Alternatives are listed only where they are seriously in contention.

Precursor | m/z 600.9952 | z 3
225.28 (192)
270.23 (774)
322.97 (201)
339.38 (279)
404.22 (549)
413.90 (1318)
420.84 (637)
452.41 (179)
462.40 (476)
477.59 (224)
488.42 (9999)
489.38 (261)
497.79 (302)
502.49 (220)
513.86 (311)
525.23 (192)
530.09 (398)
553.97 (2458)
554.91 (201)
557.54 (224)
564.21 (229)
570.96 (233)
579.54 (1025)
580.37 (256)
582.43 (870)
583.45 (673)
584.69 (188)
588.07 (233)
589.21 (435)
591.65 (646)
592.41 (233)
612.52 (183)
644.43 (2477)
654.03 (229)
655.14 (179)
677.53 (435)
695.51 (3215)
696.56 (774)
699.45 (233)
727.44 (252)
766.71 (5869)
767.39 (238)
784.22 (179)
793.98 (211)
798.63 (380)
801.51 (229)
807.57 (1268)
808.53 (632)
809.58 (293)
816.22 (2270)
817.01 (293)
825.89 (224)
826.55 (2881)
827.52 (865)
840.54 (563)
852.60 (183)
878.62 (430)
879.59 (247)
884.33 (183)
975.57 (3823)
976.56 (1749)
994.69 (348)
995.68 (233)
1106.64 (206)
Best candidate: AVVPQSIMPAYPWLTK
Match confidence: 0.99
PTMs: none
Theoretical neutral mass: 1799.9644 Da
Share of listed intensity explained: 79%
Bond coverage: 9 of 15
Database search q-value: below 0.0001
Measured neutral mass: 1799.964 Da
Ion assignments: 270.23 [b3], 413.90 [b8 2+], 462.40 [b9 2+], 488.42 [y8 2+], 553.97 [y9 2+], 579.54 [b11 2+], 582.43 [b6], 644.43 [y5], 654.03 [y11 2+], 677.53 [b7-H2O], 695.51 [b7], 696.56 [b7 13C], 766.71 [y13 2+], 807.57 [y6], 816.22 [y14 2+], 826.55 [b8], 827.52 [b8 13C], 878.62 [y7], 879.59 [y7 13C], 975.57 [y8], 976.56 [y8 13C], 994.69 [b10], 995.68 [b10 13C], 1106.64 [y9]

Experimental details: The study's record names Bathymodiolus thermophilus and Bathymodiolus azoricus. The sample: material: gill tissue. The proteins underwent trypsin digestion. Expect fragment mass errors of up to 0.5 m/z.